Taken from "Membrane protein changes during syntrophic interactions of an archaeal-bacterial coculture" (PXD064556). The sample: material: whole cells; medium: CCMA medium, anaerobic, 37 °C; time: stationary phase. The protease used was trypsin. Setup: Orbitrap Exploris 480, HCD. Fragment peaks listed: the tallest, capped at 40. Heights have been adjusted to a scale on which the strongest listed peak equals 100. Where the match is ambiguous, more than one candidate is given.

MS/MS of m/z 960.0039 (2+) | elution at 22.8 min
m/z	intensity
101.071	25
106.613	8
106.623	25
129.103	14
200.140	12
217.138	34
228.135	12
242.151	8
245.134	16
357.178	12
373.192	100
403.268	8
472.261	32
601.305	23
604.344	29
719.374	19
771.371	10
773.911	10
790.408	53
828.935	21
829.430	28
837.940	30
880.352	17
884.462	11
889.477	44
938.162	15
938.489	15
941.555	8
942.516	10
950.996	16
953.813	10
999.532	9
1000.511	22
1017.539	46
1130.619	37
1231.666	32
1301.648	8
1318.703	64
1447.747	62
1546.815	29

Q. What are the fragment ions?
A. 101.071 imm Q, 129.103 y1-H2O, 200.140 int AK, 217.138 a2, 228.135 int QV, 242.151 int IQ, 245.134 b2, 357.178 int QVE, 373.192 b3, 403.268 y4, 472.261 b4, 601.305 b5, 604.344 y6, 719.374 y7, 771.371 b7-H2O, 773.911 y15++, 790.408 y8, 828.935 y16-H2O++, 829.430 y16-NH3++, 837.940 y16++, 884.462 b8-H2O, 889.477 y9, 950.996 p-H2O++, 999.532 y10-H2O, 1000.511 y10-NH3, 1017.539 y10, 1130.619 y11, 1231.666 y12, 1318.703 y13, 1447.747 y14, 1546.815 y15

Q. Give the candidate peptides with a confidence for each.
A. MIQVESTLQVADNSGAKK (99%)

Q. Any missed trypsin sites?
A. 1, namely after K17.